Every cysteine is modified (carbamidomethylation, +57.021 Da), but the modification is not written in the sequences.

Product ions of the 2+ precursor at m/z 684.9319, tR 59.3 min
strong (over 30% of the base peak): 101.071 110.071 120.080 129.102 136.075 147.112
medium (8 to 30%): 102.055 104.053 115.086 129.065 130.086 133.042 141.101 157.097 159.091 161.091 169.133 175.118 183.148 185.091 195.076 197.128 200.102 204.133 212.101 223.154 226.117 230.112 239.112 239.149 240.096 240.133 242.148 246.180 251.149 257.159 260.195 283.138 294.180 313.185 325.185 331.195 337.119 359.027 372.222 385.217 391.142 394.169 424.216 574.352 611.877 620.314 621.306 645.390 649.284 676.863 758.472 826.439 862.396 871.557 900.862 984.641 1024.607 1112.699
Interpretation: KQQILLATQVVK (99%)
Formula: C62H113N17O17; Precursor mass error: -0.6 ppm; Bond coverage: 9 of 11; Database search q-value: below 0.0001; Protein match: T-complex protein 1 subunit epsilon (CCT5, A0A671XH78); Neutral mass: 1367.849 Da; Order not fixed by the main ion series: K1-Q2, T8-Q9
Peak assignments:
- imm Q, 101.071
- y1-H2O+, 129.102
- y1-NH3+, 130.086
- y1+, 147.112
- b2-H2O+, 239.149
- b2-NH3+, 240.133
- y2+, 246.180
- b2+, 257.159
- b3+, 385.217
- y5+, 574.352
- b11++, 611.877
- y6+, 645.390
- y7+, 758.472
- y8+, 871.557
- y9+, 984.641
- b9+, 1024.607
- y10+, 1112.699

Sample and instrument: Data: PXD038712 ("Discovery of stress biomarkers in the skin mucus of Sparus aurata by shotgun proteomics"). Sampled organism(s): Sparus aurata. Gilthead seabream were exposed to mild and more intense levels of different stressors (overcrowding, repeated net-handling, hypoxia) in triplicate tanks, with four fish per tank sampled. Skin mucus proteomes were profiled by shotgun proteomics to find minimally invasive stress biomarkers and stress-related pathway changes. Conditions of this sample: material: skin mucus; treatment: hypoxia. Digestion enzyme: trypsin. The measurements were made on Q Exactive.